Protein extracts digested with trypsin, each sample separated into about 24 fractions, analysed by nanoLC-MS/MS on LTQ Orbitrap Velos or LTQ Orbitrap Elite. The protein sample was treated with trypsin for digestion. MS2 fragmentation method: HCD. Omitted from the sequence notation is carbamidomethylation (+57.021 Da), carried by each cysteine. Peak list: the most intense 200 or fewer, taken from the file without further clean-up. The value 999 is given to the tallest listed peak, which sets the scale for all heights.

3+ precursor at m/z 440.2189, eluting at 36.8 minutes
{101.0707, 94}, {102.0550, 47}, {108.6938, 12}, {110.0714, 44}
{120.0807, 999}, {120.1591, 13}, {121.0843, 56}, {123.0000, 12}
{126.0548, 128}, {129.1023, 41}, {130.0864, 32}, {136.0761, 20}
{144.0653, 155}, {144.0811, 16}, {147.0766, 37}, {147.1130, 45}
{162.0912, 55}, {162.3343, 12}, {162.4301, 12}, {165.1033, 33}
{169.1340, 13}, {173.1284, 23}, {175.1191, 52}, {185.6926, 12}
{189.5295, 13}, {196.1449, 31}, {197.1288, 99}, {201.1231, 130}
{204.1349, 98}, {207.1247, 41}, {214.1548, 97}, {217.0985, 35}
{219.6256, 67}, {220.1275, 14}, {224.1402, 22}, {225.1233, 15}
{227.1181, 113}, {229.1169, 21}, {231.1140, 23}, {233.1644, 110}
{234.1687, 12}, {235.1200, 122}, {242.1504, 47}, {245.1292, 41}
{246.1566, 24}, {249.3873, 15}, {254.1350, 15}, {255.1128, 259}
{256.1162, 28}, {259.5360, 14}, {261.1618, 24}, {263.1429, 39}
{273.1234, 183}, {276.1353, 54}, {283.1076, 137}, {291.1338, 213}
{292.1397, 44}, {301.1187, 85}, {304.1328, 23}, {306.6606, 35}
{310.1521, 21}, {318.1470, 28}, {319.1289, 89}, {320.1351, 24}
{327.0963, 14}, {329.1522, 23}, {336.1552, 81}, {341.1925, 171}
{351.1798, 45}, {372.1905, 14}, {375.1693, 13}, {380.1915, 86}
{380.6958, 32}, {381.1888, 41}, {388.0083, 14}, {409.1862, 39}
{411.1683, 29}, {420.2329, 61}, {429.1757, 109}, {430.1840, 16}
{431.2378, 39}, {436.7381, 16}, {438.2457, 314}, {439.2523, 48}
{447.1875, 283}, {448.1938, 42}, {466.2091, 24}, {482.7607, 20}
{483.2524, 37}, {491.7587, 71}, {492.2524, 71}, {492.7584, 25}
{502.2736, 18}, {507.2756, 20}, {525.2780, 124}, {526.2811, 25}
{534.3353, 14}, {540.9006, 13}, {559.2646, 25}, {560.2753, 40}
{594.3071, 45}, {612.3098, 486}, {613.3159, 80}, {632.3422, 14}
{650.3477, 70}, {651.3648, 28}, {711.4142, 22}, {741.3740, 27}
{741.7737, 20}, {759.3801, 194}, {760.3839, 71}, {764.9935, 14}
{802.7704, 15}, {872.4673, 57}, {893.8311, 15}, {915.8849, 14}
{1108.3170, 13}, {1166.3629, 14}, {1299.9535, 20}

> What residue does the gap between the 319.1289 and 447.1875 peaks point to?
A residue mass of 128.0586, that of glutamine (Q), matches the observed gap of 128.0586.

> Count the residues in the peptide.
11 residues long.

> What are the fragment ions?
immonium Q 101.07
immonium E 102.06
immonium H 110.07
immonium F 120.08
immonium F isotope 121.08
y1-H2O 129.10
y1-NH3 130.09
a1 144.07
y1 147.11
y2 204.13
internal PH-CO 207.12
internal QL-CO 214.15
y4++ 219.63
y4++ isotope 220.13
internal LF-CO 233.16
internal LF-CO isotope 234.17
internal PH 235.12
internal QL 242.15
y5-H2O++ 254.14
internal LF 261.16
y5++ 263.14
internal FQ 276.14
a2 291.13
internal PHG 292.14
b2-H2O 301.12
y6++ 306.66
b2 319.13
b2 isotope 320.14
y3 341.19
y7++ 380.19
y7++ isotope 380.70
internal SSPH 409.19
y4-H2O 420.23
b3-H2O 429.18
y8++ 436.74
y4 438.25
y4 isotope 439.25
b3 447.19
b3 isotope 448.19
y9-H2O++ 491.76
y9-NH3++ 492.25
y9-NH3++ isotope 492.76
y5 525.28
y5 isotope 526.28
b4 560.28
y6-H2O 594.31
y6 612.31
y6 isotope 613.32
y7-H2O 741.37
y7 759.38
y7 isotope 760.38
y8 872.47

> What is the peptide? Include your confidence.
[Acetyl]-EFQLFSSPHGK
Confidence in the match: 99%
Alternatives: none

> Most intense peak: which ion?
The peak at m/z 120.0807 belongs to immonium F, i.e. the immonium ion of phenylalanine.

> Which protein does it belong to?
Serotransferrin (TF, P02787), residues 300 to 310.

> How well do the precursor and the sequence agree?
Since the calculated m/z is 440.2191, the error works out to -0.4 ppm.

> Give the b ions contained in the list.
b2, b3 and b4.